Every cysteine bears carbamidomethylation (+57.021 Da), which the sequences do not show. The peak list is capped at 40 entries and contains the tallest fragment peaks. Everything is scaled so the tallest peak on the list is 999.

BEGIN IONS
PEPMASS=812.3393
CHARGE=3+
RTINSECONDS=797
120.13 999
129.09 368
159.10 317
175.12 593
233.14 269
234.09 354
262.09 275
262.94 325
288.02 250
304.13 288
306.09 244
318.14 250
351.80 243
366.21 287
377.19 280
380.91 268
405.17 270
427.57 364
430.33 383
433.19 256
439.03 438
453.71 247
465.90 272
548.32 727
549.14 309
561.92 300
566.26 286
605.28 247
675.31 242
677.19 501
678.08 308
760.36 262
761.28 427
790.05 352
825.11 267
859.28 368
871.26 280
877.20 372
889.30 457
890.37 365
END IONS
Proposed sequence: CTDKGVESVFDIM[Oxidation]EMEDEER
Confidence: 0.55
Lower-ranked matches: CTDKGVESVFDIMEM[Oxidation]EDEER 0.40
Too few site-determining ions to place the modification firmly.
Annotation, assuming the first: 120.13: Imm-F, 548.32: y4, 175.12: y1, 677.19: y5, 877.20: b8, 859.28: b8-H2O, 234.09: a2, 549.14: y4 isotope, 304.13: y2, 377.19: b3, 871.26: b15-NH3++ or b15-H2O++, 262.09: b2, 433.19: y3

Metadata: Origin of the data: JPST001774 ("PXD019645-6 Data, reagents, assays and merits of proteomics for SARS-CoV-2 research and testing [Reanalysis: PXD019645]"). The data also support Vero E6 genome annotation and spectral libraries for DIA and PRM assays of viral proteins. Cell line lysates digested to peptides, analysed on an Orbitrap Fusion Lumos; includes stable isotope labelled and PRM assays; these runs are reprocessed search results. The protein sample was treated with trypsin for digestion. The measurements were made on Orbitrap Fusion Lumos. MS2 resolution: low (0.5 m/z tolerance).